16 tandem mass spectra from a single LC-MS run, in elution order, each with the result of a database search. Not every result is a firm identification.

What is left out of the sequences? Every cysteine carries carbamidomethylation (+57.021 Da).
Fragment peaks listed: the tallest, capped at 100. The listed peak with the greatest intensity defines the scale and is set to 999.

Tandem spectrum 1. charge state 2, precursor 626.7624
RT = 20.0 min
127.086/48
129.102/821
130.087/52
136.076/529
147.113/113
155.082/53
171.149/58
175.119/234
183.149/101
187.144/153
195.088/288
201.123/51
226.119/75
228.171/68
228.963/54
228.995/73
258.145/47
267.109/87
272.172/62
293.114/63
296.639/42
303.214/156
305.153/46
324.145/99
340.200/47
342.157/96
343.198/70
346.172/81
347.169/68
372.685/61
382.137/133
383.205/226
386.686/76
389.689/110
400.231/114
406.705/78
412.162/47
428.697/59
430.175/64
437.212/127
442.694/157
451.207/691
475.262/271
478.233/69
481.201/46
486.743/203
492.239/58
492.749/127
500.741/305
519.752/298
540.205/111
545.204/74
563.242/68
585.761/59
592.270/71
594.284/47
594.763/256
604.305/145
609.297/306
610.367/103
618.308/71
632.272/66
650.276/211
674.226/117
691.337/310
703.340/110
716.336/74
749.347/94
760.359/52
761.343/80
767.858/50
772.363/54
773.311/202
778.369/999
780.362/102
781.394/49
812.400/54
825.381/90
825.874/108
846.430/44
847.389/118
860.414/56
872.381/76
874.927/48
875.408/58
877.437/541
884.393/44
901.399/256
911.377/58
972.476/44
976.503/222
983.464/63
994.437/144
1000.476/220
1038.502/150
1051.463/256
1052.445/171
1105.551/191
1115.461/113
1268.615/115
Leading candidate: HGFM(+15.99)GESMANR, 45%; else HGFMGESM(+15.99)ANR, 45%
Neutral mass: 1251.510 Da
Fragment annotation for the first candidate: 175.12: y1 | 195.09: b2 | 324.15: b3-H2O | 342.16: b3 | 594.76: p-CH4SO++ | 911.38: y8 | 994.44: y9-CH4SO | 1051.46: y10-CH4SO | 1115.46: y10

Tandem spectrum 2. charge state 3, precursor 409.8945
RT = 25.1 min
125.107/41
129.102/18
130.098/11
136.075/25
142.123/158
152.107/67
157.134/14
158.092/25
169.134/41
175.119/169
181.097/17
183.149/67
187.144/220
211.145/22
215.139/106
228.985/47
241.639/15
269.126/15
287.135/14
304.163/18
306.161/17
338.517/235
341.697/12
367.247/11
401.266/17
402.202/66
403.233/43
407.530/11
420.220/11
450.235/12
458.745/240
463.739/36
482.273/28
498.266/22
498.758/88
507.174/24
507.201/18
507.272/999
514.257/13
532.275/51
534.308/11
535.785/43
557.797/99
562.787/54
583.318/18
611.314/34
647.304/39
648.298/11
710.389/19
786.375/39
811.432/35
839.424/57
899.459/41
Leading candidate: LTPIRDEVER, 99%
Neutral mass: 1226.662 Da
Fragment annotation: 158.09: y1-NH3 | 175.12: y1 | 183.15: internal PI-CO | 187.14: a2 | 211.15: internal PI | 215.14: b2 | 287.14: y2-NH3 | 304.16: y2 | 338.52: y8+++ | 367.25: internal PIR | 402.20: y6++ | 403.23: y3 | 450.24: y7-NH3++ | 458.75: y7++ | 482.27: internal PIRD | 498.27: y8-H2O++ | 498.76: y8-NH3++ | 507.27: y8++ | 514.26: y4-H2O | 532.28: y4 | 557.80: y9++ | 611.31: internal PIRDE | 647.30: y5 | 710.39: internal PIRDEV | 786.38: y6-NH3 | 899.46: y7-NH3

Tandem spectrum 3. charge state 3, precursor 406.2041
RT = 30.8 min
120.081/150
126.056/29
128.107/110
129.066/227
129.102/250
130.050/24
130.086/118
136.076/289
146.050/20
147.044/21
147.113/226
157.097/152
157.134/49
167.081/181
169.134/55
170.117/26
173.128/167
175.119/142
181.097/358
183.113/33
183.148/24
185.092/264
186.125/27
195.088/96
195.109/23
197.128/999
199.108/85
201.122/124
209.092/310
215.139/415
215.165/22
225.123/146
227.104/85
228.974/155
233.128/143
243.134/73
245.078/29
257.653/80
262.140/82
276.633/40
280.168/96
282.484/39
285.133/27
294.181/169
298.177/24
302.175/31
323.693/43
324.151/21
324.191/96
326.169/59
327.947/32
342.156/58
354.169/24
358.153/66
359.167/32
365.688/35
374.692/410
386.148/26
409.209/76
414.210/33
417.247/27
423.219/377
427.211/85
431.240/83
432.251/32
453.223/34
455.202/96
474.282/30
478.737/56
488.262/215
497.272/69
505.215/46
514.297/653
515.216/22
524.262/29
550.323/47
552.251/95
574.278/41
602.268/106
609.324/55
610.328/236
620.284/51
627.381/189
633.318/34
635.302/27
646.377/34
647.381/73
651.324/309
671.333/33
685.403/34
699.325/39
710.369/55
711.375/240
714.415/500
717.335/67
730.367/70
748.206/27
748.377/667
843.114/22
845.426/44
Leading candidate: EIEPPYGHFK, 99%
Neutral mass: 1215.590 Da
Fragment annotation: 120.08: immonium F | 129.10: y1-H2O | 130.09: y1-NH3 | 136.08: immonium Y | 147.11: y1 | 215.14: a2 | 225.12: b2-H2O | 243.13: b2 | 282.48: y7+++ | 294.18: y2 | 326.17: y5++ | 342.16: internal GHF | 354.17: b3-H2O | 358.15: internal YGH | 374.69: y6++ | 414.21: y3-NH3 | 423.22: y7++ | 431.24: y3 | 455.20: internal PYGH | 478.74: y8-H2O++ | 488.26: y4 | 505.22: internal YGHF | 602.27: internal PYGHF | 651.32: y5 | 699.33: internal PPYGHF | 748.38: y6 | 845.43: y7

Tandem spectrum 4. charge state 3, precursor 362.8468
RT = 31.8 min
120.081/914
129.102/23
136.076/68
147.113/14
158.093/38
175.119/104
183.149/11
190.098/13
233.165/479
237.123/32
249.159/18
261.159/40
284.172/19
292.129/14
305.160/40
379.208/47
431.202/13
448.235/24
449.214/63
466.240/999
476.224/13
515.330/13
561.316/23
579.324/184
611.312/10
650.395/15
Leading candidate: TYLFYDHK, 80%
Neutral mass: 1085.519 Da
Fragment annotation: 120.08: immonium F | 129.10: y1-H2O | 136.08: immonium Y | 147.11: y1 | 237.12: a2 | 284.17: y2

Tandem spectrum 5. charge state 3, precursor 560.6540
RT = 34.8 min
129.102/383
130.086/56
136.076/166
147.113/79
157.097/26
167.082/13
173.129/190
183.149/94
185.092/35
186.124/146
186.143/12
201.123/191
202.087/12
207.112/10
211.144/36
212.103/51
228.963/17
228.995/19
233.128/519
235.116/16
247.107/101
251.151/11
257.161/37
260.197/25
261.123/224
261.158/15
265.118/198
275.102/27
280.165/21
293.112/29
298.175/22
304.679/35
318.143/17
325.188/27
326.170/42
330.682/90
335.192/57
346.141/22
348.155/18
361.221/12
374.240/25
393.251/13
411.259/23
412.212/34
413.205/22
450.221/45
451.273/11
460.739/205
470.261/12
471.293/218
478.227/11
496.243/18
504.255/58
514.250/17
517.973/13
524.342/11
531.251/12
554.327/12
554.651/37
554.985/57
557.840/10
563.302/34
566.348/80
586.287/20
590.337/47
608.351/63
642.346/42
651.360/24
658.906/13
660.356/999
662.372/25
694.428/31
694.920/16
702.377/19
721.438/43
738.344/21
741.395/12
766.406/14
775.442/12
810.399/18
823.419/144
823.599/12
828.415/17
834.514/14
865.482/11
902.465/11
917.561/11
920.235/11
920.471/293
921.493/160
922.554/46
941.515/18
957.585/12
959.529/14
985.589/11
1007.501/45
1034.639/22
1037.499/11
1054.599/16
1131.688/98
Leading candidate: EYAGKPISLIHPNLK, 99%
Neutral mass: 1678.940 Da
Fragment annotation: 129.10: y1-H2O | 130.09: y1-NH3 | 136.08: immonium Y | 147.11: y1 | 257.16: internal AGK | 260.20: y2 | 265.12: a2 | 275.10: b2-H2O | 280.17: internal PIS-H2O | 293.11: b2 | 298.18: internal PIS | 304.68: y5++ | 325.19: internal PNL | 346.14: b3-H2O | 361.22: y6++ | 374.24: y3 | 411.26: internal PISL | 471.29: y4 | 524.34: internal PISLI | 531.25: b5-H2O | 554.65: p-H2O+++ | 554.99: p-H2O+++ M+1 | 557.84: y10-NH3++ | 566.35: y10++ | 608.35: y5 | 658.91: y12++ | 694.43: y13++ | 721.44: y6 | 741.40: b7-H2O | 834.51: y7 | 941.52: b9-H2O | 1034.64: y9 | 1054.60: b10-H2O | 1131.69: y10

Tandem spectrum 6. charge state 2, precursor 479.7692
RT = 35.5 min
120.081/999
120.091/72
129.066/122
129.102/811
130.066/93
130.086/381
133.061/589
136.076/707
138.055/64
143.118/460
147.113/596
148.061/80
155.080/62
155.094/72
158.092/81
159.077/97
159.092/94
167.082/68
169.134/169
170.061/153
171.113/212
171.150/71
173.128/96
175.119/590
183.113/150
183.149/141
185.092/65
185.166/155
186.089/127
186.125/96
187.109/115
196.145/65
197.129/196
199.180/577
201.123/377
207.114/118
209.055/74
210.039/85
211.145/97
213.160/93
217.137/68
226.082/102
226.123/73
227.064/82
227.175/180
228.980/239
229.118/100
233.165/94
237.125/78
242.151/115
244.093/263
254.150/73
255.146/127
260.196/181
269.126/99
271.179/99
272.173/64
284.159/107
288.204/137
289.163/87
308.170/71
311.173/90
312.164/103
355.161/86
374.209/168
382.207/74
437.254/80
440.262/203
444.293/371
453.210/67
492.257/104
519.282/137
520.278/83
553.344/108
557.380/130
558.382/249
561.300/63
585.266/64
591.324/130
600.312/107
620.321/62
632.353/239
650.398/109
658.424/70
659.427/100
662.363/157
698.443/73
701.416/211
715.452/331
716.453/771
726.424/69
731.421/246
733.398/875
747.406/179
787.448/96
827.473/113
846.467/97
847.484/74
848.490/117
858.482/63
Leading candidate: DQGTIGVLR, 90%
Neutral mass: 957.524 Da
Fragment annotation: 158.09: y1-NH3 | 175.12: y1 | 226.08: b2-H2O | 227.06: b2-NH3 | 244.09: b2 | 271.18: y2-NH3 | 288.20: y2 | 444.29: y4 | 557.38: y5 | 658.42: y6 | 715.45: y7

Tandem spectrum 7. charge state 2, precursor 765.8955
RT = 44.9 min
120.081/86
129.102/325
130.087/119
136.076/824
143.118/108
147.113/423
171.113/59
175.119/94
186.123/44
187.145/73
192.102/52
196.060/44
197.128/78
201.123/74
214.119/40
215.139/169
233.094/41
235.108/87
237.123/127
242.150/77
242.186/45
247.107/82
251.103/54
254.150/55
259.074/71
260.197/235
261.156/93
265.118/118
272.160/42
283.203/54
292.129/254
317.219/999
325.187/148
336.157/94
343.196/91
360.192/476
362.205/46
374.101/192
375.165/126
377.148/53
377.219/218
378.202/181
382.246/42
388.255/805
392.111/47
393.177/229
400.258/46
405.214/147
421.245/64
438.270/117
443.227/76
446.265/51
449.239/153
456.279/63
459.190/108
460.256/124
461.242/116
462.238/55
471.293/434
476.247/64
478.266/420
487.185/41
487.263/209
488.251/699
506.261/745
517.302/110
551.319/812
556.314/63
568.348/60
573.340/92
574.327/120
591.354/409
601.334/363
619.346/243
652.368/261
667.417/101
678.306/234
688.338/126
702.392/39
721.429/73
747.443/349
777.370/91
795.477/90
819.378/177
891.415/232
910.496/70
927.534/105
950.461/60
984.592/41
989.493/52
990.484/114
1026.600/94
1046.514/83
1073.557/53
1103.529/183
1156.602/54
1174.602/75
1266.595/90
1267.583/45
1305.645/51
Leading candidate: EM(+15.99)DIVTNQIPLNK, 90%
Neutral mass: 1529.776 Da
Fragment annotation: 129.10: y1-H2O | 130.09: y1-NH3 | 147.11: y1 | 259.07: b2-H2O | 261.16: y2 | 374.10: b3-H2O | 392.11: b3 | 471.29: y4 | 487.19: b4-H2O | 619.35: y11-NH3++ | 910.50: y8-NH3 | 927.53: y8 | 1026.60: y9

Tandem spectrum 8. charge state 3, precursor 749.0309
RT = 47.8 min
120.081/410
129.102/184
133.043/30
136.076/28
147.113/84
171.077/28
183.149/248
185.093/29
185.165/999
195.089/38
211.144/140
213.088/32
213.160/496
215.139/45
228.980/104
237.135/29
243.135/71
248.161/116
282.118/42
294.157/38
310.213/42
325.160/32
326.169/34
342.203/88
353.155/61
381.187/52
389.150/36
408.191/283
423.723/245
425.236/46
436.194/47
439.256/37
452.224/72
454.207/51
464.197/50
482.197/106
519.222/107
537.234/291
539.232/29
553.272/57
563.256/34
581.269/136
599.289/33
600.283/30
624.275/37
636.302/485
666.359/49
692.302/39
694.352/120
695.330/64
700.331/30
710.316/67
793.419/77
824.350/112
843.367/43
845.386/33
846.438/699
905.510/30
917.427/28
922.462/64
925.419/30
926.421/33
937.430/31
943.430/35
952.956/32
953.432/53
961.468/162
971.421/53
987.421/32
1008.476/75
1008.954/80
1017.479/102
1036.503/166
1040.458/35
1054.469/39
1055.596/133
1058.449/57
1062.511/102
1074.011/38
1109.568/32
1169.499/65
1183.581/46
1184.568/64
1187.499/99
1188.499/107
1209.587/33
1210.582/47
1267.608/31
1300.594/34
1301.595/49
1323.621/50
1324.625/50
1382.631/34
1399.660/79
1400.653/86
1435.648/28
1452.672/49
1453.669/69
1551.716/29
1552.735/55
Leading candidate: VLEASGHVENFTDPIVECTK, 99%
Neutral mass: 2244.071 Da
Fragment annotation: 120.08: immonium F | 129.10: y1-H2O | 133.04: immonium C(cam) | 147.11: y1 | 183.15: internal PI-CO | 185.09: internal DP-CO | 185.17: a2 | 195.09: internal GH | 211.14: internal PI | 213.09: internal DP | 213.16: b2 | 215.14: internal LE-CO | 237.14: internal HV | 243.14: internal LE | 248.16: y2 | 282.12: internal SGH | 294.16: internal GHV | 310.21: internal PIV | 326.17: internal DPI | 342.20: b3 | 353.16: internal ASGH | 381.19: internal SGHV | 389.15: internal VEC | 408.19: y3 | 423.72: y7++ | 425.24: internal DPIV | 439.26: internal PIVE | 519.22: y4-H2O | 537.23: y4 | 599.29: internal PIVEC | 636.30: y5 | 666.36: a7 | 694.35: b7 | 700.33: b13++ | 793.42: b8 | 846.44: y7 | 922.46: b9 | 961.47: y8 | 1036.50: b10 | 1062.51: y9 | 1183.58: b11 | 1209.59: y10 | 1210.58: y10 M+1 | 1323.62: y11 | 1324.63: y11 M+1 | 1382.63: b13-NH3 | 1399.66: b13 | 1400.65: b13 M+1 | 1435.65: y12-NH3 | 1452.67: y12 | 1453.67: y12 M+1

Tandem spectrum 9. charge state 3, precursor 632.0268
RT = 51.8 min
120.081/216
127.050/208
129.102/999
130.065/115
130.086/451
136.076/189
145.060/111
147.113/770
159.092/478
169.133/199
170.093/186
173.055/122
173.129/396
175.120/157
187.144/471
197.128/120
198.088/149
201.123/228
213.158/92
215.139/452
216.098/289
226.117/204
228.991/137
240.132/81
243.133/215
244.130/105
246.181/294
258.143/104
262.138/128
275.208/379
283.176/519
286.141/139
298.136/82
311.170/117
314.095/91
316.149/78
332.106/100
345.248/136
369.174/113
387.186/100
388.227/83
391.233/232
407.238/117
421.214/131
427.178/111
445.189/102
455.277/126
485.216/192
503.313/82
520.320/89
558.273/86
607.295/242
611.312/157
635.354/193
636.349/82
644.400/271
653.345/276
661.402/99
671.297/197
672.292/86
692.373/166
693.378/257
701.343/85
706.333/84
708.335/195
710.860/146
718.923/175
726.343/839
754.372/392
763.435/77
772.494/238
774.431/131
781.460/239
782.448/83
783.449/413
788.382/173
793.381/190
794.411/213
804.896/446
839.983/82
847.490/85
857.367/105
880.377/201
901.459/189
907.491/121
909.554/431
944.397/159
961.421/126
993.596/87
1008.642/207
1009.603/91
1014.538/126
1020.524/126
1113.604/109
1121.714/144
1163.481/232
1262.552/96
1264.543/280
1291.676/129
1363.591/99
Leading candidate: no peptide assigned
Neutral mass: 1893.059 Da

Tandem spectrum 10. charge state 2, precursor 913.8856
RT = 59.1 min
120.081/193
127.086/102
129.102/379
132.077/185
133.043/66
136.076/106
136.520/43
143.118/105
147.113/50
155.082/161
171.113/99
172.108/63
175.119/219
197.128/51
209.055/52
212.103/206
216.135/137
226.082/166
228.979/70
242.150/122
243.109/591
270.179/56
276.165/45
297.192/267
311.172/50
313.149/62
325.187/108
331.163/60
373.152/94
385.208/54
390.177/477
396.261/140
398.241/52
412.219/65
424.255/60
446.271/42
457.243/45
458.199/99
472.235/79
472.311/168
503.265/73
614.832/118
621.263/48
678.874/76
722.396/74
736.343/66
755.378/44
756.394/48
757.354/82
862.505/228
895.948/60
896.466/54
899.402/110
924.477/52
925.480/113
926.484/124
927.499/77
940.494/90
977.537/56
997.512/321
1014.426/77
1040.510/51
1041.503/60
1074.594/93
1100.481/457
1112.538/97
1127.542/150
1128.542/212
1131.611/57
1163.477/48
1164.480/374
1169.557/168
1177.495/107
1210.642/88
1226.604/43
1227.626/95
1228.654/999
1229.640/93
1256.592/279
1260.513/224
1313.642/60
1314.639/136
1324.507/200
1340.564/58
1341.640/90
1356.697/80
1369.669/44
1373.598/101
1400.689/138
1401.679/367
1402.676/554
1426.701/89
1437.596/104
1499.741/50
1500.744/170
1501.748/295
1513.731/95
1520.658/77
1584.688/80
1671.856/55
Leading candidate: NQFLCPGSYM(+15.99)MSYGR, 45%; else NQFLCPGSYMM(+15.99)SYGR, 45%
Neutral mass: 1825.757 Da
Fragment annotation for the first candidate: 120.08: immonium F | 133.04: immonium C(cam) | 136.08: immonium Y | 175.12: y1 | 226.08: b2-NH3 | 243.11: b2 | 373.15: b3-NH3 | 390.18: b3 | 503.27: b4 | 1100.48: y10-CH4SO | 1164.48: y10 | 1260.51: y11-CH4SO | 1324.51: y11 | 1373.60: y12-CH4SO | 1437.60: y12 | 1520.66: y13-CH4SO

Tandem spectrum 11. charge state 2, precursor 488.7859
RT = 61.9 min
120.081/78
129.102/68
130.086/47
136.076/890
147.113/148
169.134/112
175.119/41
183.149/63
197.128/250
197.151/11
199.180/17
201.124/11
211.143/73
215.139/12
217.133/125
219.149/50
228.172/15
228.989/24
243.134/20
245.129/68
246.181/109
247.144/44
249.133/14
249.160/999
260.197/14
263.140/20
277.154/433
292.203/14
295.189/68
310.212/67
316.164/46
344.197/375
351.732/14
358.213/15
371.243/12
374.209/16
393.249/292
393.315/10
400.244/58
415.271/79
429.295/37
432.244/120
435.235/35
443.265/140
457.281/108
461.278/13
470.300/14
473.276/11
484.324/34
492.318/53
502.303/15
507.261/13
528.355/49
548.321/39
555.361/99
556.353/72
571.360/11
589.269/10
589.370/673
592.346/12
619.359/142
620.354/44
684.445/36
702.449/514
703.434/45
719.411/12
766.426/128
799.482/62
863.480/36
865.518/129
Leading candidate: IPFAILM(+15.99)R, 90%
Neutral mass: 975.557 Da
Fragment annotation: 120.08: immonium F | 175.12: y1 | 183.15: a2 | 211.14: b2 | 358.21: b3 | 400.24: y7-CH4SO++ | 432.24: y7++ | 435.24: y3 | 484.32: y4-CH4SO | 548.32: y4 | 555.36: y5-CH4SO | 619.36: y5 | 766.43: y6 | 799.48: y7-CH4SO | 863.48: y7

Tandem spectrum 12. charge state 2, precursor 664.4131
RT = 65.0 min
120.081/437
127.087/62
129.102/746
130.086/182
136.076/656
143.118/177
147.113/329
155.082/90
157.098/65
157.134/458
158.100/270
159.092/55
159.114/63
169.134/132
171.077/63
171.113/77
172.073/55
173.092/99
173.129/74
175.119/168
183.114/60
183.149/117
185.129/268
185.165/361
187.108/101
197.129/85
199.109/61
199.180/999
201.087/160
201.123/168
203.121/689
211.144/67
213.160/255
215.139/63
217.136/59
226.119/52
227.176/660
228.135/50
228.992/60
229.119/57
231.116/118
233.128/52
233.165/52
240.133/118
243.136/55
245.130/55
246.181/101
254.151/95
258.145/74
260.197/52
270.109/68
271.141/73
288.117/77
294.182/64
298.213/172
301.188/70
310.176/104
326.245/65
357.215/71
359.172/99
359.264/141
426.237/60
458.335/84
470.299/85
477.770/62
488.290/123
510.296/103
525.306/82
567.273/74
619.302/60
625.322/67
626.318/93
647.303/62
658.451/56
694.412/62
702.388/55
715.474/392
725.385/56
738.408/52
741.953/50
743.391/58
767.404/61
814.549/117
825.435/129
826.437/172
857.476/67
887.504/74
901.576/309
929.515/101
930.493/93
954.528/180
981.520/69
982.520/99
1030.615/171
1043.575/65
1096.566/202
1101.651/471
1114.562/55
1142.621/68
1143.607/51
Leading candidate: LLAESVGSLVLVK, 99%
Neutral mass: 1326.812 Da
Fragment annotation: 129.10: y1-H2O | 130.09: y1-NH3 | 147.11: y1 | 199.18: a2 | 227.18: b2 | 240.13: internal GSL-H2O | 246.18: y2 | 258.15: internal GSL | 270.11: internal AES-H2O | 288.12: internal AES | 298.21: b3 | 326.25: internal LVL | 357.22: internal VGSL | 359.26: y3 | 458.34: y4 | 658.45: y6 | 715.47: y7 | 814.55: y8 | 901.58: y9 | 1030.62: y10 | 1101.65: y11

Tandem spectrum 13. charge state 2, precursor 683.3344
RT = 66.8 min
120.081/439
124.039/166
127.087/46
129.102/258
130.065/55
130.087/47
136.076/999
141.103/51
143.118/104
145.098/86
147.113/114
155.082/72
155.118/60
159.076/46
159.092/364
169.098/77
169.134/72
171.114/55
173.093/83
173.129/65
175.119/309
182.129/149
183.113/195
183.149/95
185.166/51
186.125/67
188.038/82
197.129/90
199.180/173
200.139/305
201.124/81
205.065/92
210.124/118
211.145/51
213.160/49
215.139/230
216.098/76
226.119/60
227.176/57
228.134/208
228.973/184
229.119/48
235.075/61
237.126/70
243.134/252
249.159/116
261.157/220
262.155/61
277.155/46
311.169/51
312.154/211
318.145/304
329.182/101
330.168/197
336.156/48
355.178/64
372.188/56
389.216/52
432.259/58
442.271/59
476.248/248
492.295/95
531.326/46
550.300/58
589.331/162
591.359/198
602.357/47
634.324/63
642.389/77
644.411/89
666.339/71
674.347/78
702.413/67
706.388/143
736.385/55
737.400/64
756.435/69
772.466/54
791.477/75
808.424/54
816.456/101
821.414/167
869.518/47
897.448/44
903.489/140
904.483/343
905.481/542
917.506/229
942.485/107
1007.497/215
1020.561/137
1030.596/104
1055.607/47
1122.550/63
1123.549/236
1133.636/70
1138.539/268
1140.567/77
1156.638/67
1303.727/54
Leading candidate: QVMWDDVGIFR, 99%
Neutral mass: 1364.654 Da
Fragment annotation: 120.08: immonium F | 159.09: immonium W | 175.12: y1 | 200.14: a2 | 210.12: b2-H2O | 228.13: b2 | 492.30: y4 | 591.36: y5 | 706.39: y6 | 821.41: y7 | 1007.50: y8 | 1138.54: y9

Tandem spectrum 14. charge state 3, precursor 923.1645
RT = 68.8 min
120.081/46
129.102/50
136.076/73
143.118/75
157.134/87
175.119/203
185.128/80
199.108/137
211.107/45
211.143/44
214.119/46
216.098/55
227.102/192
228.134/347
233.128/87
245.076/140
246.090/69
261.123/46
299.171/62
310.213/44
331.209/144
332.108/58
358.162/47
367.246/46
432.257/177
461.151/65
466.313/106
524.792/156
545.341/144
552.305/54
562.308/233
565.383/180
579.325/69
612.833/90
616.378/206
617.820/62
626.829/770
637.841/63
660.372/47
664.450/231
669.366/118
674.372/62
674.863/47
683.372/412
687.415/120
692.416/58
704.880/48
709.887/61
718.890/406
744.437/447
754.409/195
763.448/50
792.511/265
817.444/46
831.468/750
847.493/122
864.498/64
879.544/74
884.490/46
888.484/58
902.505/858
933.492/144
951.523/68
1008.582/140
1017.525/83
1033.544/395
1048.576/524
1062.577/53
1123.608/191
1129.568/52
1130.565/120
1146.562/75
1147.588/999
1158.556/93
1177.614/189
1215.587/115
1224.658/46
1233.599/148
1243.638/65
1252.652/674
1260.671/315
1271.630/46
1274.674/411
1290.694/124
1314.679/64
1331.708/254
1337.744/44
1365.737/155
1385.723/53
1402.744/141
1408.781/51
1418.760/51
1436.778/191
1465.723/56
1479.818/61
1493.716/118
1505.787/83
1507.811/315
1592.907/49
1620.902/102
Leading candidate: RPIVVVQSEDELAAINMASGAALTGVR, 99%
Neutral mass: 2766.472 Da
Fragment annotation: 157.13: internal LA-CO | 175.12: y1 | 185.13: internal LA | 211.14: internal PI | 216.10: internal QS | 228.13: internal VQ | 245.08: internal ED | 246.09: internal NM | 299.17: internal AIN | 310.21: internal PIV | 331.21: y3 | 332.11: internal SED | 358.16: internal DEL | 367.25: b3 | 432.26: y4 | 461.15: internal SEDE | 466.31: b4 | 545.34: y5 | 562.31: b10++ | 565.38: b5 | 616.38: y6 | 617.82: b11-H2O++ | 626.83: b11++ | 664.45: b6 | 674.37: b12-H2O++ | 674.86: b12-NH3++ | 683.37: b12++ | 687.42: y7 | 709.89: b13-H2O++ | 718.89: b13++ | 744.44: y8 | 754.41: b14++ | 792.51: b7 | 831.47: y9 | 879.54: b8 | 884.49: y10-H2O | 902.51: y10 | 933.49: b17++ | 1008.58: b9 | 1033.54: y11 | 1123.61: b10 | 1129.57: y12-H2O | 1130.57: y12-NH3 | 1147.59: y12 | 1224.66: a11 | 1243.64: y13-NH3 | 1252.65: b11 | 1260.67: y13 | 1314.68: y14-NH3 | 1331.71: y14 | 1337.74: a12 | 1365.74: b12 | 1385.72: y15-NH3 | 1402.74: y15 | 1408.78: a13 | 1418.76: b13-H2O | 1436.78: b13 | 1479.82: a14 | 1507.81: b14 | 1592.91: a15 | 1620.90: b15

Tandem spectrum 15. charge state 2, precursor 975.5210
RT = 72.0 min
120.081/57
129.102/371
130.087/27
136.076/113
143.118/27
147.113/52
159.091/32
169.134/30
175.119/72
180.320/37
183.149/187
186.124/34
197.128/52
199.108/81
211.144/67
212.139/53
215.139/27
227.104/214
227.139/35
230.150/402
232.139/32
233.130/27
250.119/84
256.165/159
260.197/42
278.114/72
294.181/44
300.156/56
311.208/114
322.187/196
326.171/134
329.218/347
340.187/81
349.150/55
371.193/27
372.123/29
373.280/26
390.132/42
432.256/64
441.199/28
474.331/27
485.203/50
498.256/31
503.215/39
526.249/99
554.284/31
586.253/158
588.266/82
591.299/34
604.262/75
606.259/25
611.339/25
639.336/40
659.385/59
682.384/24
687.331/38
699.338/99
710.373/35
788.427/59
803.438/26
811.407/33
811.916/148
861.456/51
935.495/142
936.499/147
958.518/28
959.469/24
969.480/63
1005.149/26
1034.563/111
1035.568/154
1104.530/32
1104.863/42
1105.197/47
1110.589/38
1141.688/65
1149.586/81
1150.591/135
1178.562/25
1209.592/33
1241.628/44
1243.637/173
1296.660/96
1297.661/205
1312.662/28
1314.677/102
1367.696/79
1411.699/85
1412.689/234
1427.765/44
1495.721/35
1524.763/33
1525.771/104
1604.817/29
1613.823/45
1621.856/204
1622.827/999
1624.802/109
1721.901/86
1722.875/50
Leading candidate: TKVPLDFDVFENISLGR, 99%
Neutral mass: 1949.027 Da
Fragment annotation: 120.08: immonium F | 175.12: y1 | 212.14: b2-H2O | 230.15: b2 | 232.14: y2 | 311.21: b3-H2O | 326.17: internal PLD | 329.22: b3 | 432.26: y4 | 588.27: internal PLDFD | 659.39: y6 | 687.33: internal PLDFDV | 788.43: y7 | 811.41: y14++ | 935.50: y8 | 936.50: y8 M+1 | 1034.56: y9 | 1149.59: y10 | 1296.66: y11 | 1411.70: y12 | 1524.76: y13

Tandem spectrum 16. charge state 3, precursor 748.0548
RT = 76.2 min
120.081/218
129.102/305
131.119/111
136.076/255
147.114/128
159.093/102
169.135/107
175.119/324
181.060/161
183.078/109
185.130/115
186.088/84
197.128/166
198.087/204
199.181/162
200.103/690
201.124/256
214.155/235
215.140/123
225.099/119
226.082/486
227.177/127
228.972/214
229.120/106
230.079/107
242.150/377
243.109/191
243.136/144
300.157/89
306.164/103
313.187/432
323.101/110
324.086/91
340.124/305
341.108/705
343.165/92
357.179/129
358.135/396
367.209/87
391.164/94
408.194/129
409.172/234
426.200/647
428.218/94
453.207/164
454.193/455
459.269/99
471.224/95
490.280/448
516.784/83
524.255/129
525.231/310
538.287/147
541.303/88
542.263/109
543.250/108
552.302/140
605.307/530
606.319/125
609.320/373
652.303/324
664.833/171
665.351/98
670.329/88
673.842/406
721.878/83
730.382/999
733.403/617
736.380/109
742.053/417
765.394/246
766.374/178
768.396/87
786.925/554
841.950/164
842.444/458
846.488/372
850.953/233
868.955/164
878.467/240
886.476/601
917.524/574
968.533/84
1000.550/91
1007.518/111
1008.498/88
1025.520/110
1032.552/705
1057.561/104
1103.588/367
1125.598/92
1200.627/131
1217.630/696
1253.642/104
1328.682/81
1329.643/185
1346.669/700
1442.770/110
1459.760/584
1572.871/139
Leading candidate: QNDIAQILENADALKDALMR, 99%
Neutral mass: 2241.143 Da
Fragment annotation: 175.12: y1 | 185.13: internal IA | 186.09: internal NA | 199.18: internal IL-CO | 200.10: internal AQ | 201.12: internal DI-CO | 214.16: internal QI-CO | 215.14: internal LE-CO | 225.10: b2-H2O | 226.08: b2-NH3 | 227.18: internal IL | 229.12: internal DI | 230.08: internal ND | 242.15: internal QI | 243.11: b2 | 243.14: internal LE | 300.16: internal DIA | 306.16: y2 | 313.19: internal IAQ | 340.12: b3-H2O | 341.11: b3-NH3 | 357.18: internal LEN | 358.14: b3 | 367.21: y6++ | 428.22: internal DIAQ | 453.21: b4-H2O | 454.19: b4-NH3 | 459.27: y8++ | 471.22: b4 | 490.28: y4 | 516.78: y9++ | 524.26: b5-H2O | 525.23: b5-NH3 | 542.26: b5 | 552.30: y10++ | 605.31: y5 | 609.32: y11++ | 652.30: b6-H2O | 664.83: y12-H2O++ | 673.84: y12++ | 721.88: y13-NH3++ | 730.38: y13++ | 733.40: y6 | 742.05: p-H2O+++ | 765.39: b7-H2O | 766.37: b7-NH3 | 786.93: y14++ | 841.95: y15-H2O++ | 842.44: y15-NH3++ | 846.49: y7 | 850.95: y15++ | 878.47: b8-H2O | 886.48: y16++ | 917.52: y8 | 1007.52: b9-H2O | 1008.50: b9-NH3 | 1025.52: b9 | 1032.55: y9 | 1057.56: y19++ | 1103.59: y10 | 1200.63: y11-NH3 | 1217.63: y11 | 1328.68: y12-H2O | 1329.64: y12-NH3 | 1346.67: y12 | 1459.76: y13 | 1572.87: y14

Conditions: Recorded for this sample: organism: Metallosphaera javensis; material: whole cells; treatment: none (host monoculture). The proteins underwent trypsin digestion. Mass spectrometer: Orbitrap Exploris 480. Fragmentation method: HCD.